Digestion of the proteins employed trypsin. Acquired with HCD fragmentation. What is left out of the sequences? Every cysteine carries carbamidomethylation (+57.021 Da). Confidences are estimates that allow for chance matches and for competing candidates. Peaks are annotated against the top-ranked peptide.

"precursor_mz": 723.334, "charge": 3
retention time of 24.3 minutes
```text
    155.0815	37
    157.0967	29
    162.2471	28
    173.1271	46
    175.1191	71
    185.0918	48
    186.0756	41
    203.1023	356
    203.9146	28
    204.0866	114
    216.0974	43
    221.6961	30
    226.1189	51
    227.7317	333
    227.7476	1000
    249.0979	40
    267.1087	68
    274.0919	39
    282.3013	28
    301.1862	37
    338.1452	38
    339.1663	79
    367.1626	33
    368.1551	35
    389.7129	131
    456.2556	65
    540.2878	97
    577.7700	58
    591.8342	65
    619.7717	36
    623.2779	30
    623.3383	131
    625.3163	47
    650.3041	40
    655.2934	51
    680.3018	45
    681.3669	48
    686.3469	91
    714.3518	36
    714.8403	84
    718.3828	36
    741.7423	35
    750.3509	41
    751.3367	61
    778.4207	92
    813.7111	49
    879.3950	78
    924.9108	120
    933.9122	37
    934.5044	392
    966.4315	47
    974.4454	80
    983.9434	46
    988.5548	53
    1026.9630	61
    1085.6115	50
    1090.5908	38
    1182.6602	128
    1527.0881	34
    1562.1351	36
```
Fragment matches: 203.10 (y2 +SP); 267.11 (b2 +EH); 338.15 (b3 +A); 680.30 (b6 +NID); 751.34 (b7 +A); 879.40 (b8 +Q); 966.43 (b9 +S); 619.77 (b12++ +GSQ); 655.29 (b13++ +A); 933.91 (b19++); 1026.96 (b21++ +VS); 185.09 (y2-H2O); 249.10 (b2-H2O); 367.16 (b7-H2O++); 924.91 (b19-H2O++); 974.45 (b20-H2O++)
Sequences that fit: {"EHANIDAQSGSQASNPSATVSP": "almost certain"}
PTMs: none | Molecular formula: C87H138N28O37 | Theoretical neutral mass: 2166.9778 Da | Matched intensity: 23% | Bonds covered: 11 of 21 | Neutral mass: 2166.980 Da | Termini: one end was not made by the enzyme